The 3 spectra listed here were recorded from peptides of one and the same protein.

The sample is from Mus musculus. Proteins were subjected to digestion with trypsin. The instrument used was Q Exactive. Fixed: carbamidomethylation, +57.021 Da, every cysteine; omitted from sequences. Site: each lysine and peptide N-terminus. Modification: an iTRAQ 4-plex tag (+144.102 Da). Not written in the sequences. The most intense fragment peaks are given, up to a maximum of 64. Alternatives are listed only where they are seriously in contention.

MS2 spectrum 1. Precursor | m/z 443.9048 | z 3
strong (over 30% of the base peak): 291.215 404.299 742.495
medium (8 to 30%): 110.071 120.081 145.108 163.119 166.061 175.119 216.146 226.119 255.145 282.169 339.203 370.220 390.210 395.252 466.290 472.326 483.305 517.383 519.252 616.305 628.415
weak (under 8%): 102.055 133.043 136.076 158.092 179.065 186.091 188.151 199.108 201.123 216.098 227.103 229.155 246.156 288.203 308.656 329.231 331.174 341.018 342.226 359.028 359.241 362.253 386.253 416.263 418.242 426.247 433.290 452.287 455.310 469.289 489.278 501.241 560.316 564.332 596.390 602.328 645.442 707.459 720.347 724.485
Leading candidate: HIAFTPESQR
Chance of being right: 99%
Ion assignments:
175.119  y1 +R
390.210  y3 +SQ
519.252  y4 +E
616.305  y5 +P
308.656  y5++
282.169  b1 +H
395.252  b2 +I
466.290  b3 +A
158.092  y1-NH3
501.241  y4-H2O
102.055  imm. E
110.071  imm. H
120.081  imm. F
145.108  tag ion

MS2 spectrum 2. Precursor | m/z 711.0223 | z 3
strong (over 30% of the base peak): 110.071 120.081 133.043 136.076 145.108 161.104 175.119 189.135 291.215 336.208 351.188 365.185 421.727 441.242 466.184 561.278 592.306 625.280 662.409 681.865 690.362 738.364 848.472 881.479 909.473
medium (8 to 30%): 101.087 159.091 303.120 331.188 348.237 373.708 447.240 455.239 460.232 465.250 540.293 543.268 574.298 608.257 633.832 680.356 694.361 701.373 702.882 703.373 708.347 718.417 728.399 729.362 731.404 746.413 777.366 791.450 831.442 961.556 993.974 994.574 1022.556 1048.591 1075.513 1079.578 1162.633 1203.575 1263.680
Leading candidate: WETFCTNSLGETNKR
Chance of being right: 99%
Ion assignments:
175.119  y1 +R
662.409  y4 +TNK
791.450  y5 +E
848.472  y6 +G
961.556  y7 +L
1048.591  y8 +S
1162.633  y9 +N
1263.680  y10 +T
331.188  b1 +W
460.232  b2 +E
561.278  b3 +T
708.347  b4 +F
831.442  y6-NH3
543.268  b3-H2O
680.356  a4
120.081  imm. F
133.043  imm. C(cam)
159.091  imm. W
145.108  tag ion

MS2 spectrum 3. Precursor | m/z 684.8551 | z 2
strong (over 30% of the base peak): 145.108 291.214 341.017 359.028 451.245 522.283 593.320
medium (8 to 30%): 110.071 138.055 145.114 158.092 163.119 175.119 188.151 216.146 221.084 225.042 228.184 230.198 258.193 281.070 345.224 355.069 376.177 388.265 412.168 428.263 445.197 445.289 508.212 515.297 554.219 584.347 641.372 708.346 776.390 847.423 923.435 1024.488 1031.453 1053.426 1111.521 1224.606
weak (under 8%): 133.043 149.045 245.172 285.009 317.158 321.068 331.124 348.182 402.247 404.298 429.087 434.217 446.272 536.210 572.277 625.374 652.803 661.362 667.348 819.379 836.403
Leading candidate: LSTSQDAACK
Chance of being right: 99%
Ion assignments:
291.214  y1 +K
451.245  y2 +C
522.283  y3 +A
593.320  y4 +A
708.346  y5 +D
836.403  y6 +Q
923.435  y7 +S
1024.488  y8 +T
1111.521  y9 +S
258.193  b1 +L
345.224  b2 +S
446.272  b3 +T
661.362  b5 +SQ
776.390  b6 +D
847.423  b7 +A
434.217  y2-NH3
819.379  y6-NH3
428.263  b3-H2O
515.297  b4-H2O
230.198  a1
331.124  internal SQD
133.043  imm. C(cam)
145.108  tag ion

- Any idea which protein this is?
  Serine/threonine-protein phosphatase 6 regulatory subunit 3 (Ppp6r3, Q922D4).

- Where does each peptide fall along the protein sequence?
  WETFCTNSLGETNKR (496-510), HIAFTPESQR (598-607), LSTSQDAACK (793-802).

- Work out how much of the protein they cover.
  4% (35 of 844 residues).